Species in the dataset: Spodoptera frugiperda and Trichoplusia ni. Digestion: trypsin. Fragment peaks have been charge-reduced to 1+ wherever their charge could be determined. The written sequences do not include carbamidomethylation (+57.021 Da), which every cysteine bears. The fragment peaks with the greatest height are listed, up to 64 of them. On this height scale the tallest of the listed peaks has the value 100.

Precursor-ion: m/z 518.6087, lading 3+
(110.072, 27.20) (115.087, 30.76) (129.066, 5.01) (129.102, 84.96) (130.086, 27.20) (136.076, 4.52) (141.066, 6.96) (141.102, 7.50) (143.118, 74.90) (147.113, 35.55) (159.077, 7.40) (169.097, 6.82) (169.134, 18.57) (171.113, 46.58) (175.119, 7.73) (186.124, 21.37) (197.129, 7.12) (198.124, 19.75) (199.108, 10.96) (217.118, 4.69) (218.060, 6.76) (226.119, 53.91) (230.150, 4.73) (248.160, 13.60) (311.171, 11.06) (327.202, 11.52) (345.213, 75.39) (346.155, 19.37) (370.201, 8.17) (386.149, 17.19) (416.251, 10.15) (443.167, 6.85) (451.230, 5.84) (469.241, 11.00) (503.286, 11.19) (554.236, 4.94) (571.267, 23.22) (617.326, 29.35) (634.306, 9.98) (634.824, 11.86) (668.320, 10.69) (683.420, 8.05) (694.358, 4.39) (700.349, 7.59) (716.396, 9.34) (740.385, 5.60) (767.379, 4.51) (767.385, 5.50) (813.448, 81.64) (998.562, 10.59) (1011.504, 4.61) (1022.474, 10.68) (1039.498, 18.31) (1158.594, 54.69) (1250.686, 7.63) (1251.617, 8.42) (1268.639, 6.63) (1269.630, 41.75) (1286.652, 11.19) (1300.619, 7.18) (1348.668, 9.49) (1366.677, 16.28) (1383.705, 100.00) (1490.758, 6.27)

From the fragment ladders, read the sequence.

For precursor m/z 518.6087 and charge 3+: neutral mass 1552.804 Da.

y series, C-terminal residue first, counted from water plus a proton (19.018):
y1 147.113: +128.095 = K
y2 248.160: +101.047 = T
y3 345.213: +97.053 = P
y4 416.251: +71.038 = A
y5 503.286: +87.035 = S
y6 617.326: +114.040 = N
y7 716.396: +99.070 = V
y8 813.448: +97.052 = P
y10 998.562: +185.114 = a gap consistent with G + K
y11 1158.594: +160.032 = C(+57.02)
y12 1286.652: +128.058 = Q
y13 1383.705: +97.053 = P
Remainder from the last y ion to MH+: 170.11 = a gap consistent with A + V, or G + L/I

Reading, N- to C-terminus: [170.11]PQC[185.114]PVNSAPTK (unresolved stretches are given as masses).

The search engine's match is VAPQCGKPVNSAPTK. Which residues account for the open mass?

- VA: calculated 170.106, observed 170.11
- GK: calculated 185.116, observed 185.114
Whole peptide: calculated 1552.803 Da, measured 1552.804.

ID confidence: 0.99
Marked peaks: y13+ at 1383.705, y1-H2O+ at 129.102, y8+ at 813.448, y3+ at 345.213, a2+ at 143.118, y11+ at 1158.594, int PQ at 226.119, b2+ at 171.113, y12-NH3+ at 1269.630, y1+ at 147.113, y6+ at 617.326, y1-NH3+ at 130.086, int PQCGK at 571.267, int GK at 186.124, int PQ-CO at 198.124, int CGK at 346.155, int PV-CO at 169.134, int PQC at 386.149, y13-NH3+ at 1366.677, y2+ at 248.160, y12-H2O++ at 634.824, y3-H2O+ at 327.202, y12+ at 1286.652, y5+ at 503.286, int PVN at 311.171, int PVNSA at 469.241, int PT at 199.108, int PQCGKP at 668.320, y10+ at 998.562, y4+ at 416.251, y7+ at 716.396, int AP-CO at 141.102, int SA at 159.077, int PV at 197.129, int SA-H2O at 141.066, int AP at 169.097, int CG at 218.060, y12-H2O+ at 1268.639, y2-H2O+ at 230.150